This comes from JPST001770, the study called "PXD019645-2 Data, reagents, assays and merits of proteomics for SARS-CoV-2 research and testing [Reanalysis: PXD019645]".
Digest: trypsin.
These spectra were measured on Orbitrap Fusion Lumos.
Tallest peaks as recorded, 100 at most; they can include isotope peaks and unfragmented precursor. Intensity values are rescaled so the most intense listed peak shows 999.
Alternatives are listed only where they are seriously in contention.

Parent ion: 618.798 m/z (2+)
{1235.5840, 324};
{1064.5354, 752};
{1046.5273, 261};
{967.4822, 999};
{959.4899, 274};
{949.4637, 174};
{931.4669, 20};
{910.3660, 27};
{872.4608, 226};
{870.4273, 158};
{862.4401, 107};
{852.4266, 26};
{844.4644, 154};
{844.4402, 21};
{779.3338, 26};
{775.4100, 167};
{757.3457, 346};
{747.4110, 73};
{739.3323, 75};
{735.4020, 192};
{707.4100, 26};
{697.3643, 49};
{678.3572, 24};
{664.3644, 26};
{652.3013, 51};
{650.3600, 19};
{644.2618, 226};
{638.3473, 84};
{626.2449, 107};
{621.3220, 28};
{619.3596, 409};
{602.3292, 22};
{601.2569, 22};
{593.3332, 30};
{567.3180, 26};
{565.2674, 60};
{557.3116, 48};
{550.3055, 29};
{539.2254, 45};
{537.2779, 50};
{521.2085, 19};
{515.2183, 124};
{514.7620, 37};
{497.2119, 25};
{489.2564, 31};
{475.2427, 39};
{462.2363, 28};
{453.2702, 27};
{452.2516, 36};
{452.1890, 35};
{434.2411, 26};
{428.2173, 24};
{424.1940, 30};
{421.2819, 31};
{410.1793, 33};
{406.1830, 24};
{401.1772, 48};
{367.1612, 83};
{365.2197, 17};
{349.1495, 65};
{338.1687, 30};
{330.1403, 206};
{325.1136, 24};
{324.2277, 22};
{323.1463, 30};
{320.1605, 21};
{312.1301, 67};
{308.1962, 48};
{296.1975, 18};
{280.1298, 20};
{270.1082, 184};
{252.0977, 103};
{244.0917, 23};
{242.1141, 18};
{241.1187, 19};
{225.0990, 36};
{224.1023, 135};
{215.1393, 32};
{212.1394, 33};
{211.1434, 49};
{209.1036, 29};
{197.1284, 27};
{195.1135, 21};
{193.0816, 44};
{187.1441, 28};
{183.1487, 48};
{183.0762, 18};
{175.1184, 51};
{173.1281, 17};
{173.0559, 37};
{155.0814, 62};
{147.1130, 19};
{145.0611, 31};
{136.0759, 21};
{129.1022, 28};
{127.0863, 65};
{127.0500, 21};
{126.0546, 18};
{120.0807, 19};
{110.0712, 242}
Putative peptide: DGPPLLENAHSS
Posterior probability: 99%
PTMs: none; Chemical formula: C52H81N15O20; Bonds covered: 9 of 11; Observed mass: 1235.581 Da
Peaks accounted for:
- 193.08: y2 +SS
- 330.14: y3 +H
- 401.18: y4 +A
- 515.22: y5 +N
- 644.26: y6 +E
- 757.35: y7 +L
- 870.43: y8 +L
- 967.48: y9 +P
- 1064.54: y10 +P
- 173.06: b2 +DG
- 270.11: b3 +P
- 367.16: b4 +P
- 593.33: b6 +LL
- 312.13: y3-18
- 497.21: y5-18
- 739.33: y7-18
- 852.43: y8-18
- 949.46: y9-18
- 475.24: y9-18^2+
- 1046.53: y10-18
- 252.10: b3-18
- 349.15: b4-18
- 462.24: b5-18
- 145.06: a2
- 242.11: a3
- 127.09: int GP-28
- 155.08: int GP
- 183.15: int PL-28
- 195.11: int PP
- 209.10: int AH
- 211.14: int PL
- 225.10: int HS
- 244.09: int EN
- 308.20: int PPL
- 323.15: int NAH
- 324.23: int PLL
- 365.22: int GPPL
- 410.18: int NAHS
- 421.28: int PPLL
- 452.19: int ENAH
- 453.27: int PLLE
- 638.35: int PLLENA
- 664.36: int PPLLEN
- 110.07: imm. H